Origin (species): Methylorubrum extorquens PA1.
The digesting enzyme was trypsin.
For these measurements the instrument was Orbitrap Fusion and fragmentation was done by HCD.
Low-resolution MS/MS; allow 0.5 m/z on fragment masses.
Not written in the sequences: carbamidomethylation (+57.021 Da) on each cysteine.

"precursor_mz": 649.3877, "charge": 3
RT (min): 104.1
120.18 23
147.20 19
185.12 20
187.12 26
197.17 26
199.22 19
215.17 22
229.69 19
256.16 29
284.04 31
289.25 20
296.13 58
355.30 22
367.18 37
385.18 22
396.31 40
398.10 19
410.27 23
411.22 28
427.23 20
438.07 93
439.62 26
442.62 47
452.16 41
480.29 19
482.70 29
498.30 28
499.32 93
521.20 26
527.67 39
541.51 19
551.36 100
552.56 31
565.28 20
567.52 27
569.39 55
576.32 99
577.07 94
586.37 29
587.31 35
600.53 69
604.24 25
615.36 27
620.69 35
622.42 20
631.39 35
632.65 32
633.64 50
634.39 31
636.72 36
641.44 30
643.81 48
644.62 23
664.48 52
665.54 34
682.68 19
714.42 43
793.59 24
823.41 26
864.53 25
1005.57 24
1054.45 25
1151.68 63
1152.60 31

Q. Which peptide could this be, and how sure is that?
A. LTVIAAILPGPWNPTLAAK
Conf.: confident

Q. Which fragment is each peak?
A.
* 551.36 = b6-H2O
* 576.32 = y11++
* 499.32 = y9++
* 438.07 = b9-H2O++
* 600.53 = y6
* 1151.68 = y11
* 569.39 = b6
* 664.48 = b7-H2O
* 643.81 = p-H2O+++
* 714.42 = y7
* 527.67 = y10++
* 632.65 = y12++
* 1152.60 = y11 isotope
* 498.30 = b5
* 567.52 = y11-H2O++
* 197.17 = b2-H2O
* 187.12 = a2
* 1054.45 = y10
* 215.17 = b2
* 289.25 = y3
* 427.23 = b4
* 480.29 = b5-H2O
* 682.68 = b7
* 147.20 = y1